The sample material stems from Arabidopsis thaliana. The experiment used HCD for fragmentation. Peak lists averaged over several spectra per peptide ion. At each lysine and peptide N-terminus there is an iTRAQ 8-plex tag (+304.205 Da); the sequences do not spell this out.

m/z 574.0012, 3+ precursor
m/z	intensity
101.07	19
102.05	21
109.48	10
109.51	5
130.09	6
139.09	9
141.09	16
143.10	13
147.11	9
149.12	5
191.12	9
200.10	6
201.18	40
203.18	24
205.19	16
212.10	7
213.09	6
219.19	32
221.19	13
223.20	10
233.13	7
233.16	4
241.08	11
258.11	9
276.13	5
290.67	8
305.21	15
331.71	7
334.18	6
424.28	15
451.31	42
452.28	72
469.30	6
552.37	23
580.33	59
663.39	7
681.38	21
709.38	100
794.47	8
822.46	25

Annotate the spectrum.
451.31 [y(1)], 552.37 [y(2)], 452.28 [b(1)], 580.33 [b(2)], 709.38 [b(3)], 822.46 [b(4)], 663.39 [y(3)-NH3], 331.71 [y(3)-H2O²⁺], 424.28 [a(1)], 681.38 [a(3)], 794.47 [a(4)], 200.10 [AQ internal], 258.11 [QE internal], 101.07 [imm Q], 102.05 [imm E], 305.21 [tag ion]

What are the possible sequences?
1) FQELFAQTK [firm]

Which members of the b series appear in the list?
b1, b2, b3 and b4.

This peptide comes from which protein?
Clathrin heavy chain 1 (CHC1, Q0WNJ6), residues 381 to 389 (other genes whose proteins hold it: 1).